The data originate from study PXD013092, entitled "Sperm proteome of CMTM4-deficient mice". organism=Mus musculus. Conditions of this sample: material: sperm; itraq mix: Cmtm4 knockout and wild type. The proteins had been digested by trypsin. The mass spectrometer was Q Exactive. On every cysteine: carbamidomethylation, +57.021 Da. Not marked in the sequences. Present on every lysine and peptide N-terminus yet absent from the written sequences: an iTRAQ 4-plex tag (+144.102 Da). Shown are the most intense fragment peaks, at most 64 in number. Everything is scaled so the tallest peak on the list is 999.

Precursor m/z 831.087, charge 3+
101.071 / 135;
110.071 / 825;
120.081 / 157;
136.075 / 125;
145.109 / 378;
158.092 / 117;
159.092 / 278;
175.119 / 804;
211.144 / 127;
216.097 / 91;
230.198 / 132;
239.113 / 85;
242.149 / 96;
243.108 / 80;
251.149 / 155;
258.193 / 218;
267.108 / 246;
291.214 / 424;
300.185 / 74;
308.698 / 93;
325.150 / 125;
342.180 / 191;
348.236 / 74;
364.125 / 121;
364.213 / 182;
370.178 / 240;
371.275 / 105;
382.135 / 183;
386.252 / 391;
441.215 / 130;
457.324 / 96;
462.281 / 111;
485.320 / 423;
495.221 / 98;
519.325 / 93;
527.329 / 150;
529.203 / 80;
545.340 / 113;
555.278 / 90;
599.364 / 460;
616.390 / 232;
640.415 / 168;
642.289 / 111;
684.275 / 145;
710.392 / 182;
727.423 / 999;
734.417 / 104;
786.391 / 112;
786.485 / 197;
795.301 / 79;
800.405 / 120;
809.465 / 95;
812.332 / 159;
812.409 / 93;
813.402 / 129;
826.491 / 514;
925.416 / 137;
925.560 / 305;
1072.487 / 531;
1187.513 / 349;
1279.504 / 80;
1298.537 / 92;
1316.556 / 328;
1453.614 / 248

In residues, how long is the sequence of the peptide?
It contains 19 residues.

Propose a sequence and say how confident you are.
LQVNQVVIHEDFIQSCFDR
Probability: 0.99
Runners-up: none

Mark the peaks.
imm. Q (101.07), imm. H (110.07), imm. F (120.08), tag ion (145.11), y1-NH3 (158.09), y1 (175.12), internal-QS (216.10), a1 (230.20), internal-HE-CO (239.11), internal-IQ (242.15), internal-NQ (243.11), internal-IH (251.15), b1 (258.19), internal-HE (267.11), internal-HED-H2O (364.13), internal-HED (382.14), b2 (386.25), a3 (457.32), b3 (485.32), internal-IHED (495.22), internal-HEDF (529.20), b4 (599.36), y5 (684.28), b11++ (710.39), b5 (727.42), y6-NH3 (795.30), b6-NH3 (809.47), y6 (812.33), b6 (826.49), y7 (925.42), b7 (925.56), y8 (1072.49), y9 (1187.51), y10-H2O (1298.54), y10 (1316.56), y11 (1453.61)

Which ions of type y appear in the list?
y1, y5, y6, y7, y8, y9, y10 and y11.

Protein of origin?
Ubiquitin carboxyl-terminal hydrolase 9X (Usp9x, P70398), residues 804 to 822.

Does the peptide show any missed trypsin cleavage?
No site was missed.

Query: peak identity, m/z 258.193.
m/z 258.193 is b1: the first residue (L), charge 1+.